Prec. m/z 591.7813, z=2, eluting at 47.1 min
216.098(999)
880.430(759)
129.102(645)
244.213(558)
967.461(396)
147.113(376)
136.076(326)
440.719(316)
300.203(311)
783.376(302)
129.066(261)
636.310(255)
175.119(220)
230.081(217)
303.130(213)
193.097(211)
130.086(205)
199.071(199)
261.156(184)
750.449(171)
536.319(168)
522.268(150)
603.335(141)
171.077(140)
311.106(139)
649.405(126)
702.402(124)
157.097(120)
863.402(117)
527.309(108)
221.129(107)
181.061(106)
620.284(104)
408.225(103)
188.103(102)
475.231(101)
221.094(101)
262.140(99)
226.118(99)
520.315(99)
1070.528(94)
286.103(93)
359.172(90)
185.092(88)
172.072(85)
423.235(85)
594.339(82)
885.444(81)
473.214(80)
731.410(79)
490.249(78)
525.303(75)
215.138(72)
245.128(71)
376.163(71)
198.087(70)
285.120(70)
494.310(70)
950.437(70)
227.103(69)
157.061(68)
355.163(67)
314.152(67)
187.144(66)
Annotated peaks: y1 = 147.113, y2 = 261.156, y3 = 408.225, y4 = 522.268, y5 = 636.310, y6 = 783.376, y7 = 880.430, y7++ = 440.719, y8 = 967.461, b2 = 216.098, b3 = 303.130, y1-H2O = 129.102, y1-NH3 = 130.086, y7-NH3 = 863.402, y8-NH3 = 950.437, y8-H2O++ = 475.231, b2-H2O = 198.087, b2-NH3 = 199.071, b3-H2O = 285.120, b3-NH3 = 286.103, a2 = 188.103, int. SP-CO = 157.097, int. SP = 185.092, int. PF = 245.128, int. PFN = 359.172, int. FNN = 376.163, int. PFNN = 473.214, int. PFNNF = 620.284
Call: TNSPFNNFNK
Estimated probability: 0.99
Precursor error: +1.3 ppm; Explained intensity: 56%; Bond coverage: 8 of 9; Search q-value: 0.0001; Organism: Entamoeba histolytica; Precursor neutral mass: 1181.548 Da

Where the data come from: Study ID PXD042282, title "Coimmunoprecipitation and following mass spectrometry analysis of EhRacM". Organism(s): Entamoeba histolytica HM-1:IMSS. Sample conditions: strain: HM-1:IMSS; material: trophozoites; genotype: empty vector (pEhEx-HA mock); treatment: DSP crosslinking; medium: BIS medium; extract: anti-HA co-immunoprecipitation eluate. Proteins were cut into peptides with trypsin. These spectra were measured on Orbitrap Fusion Lumos.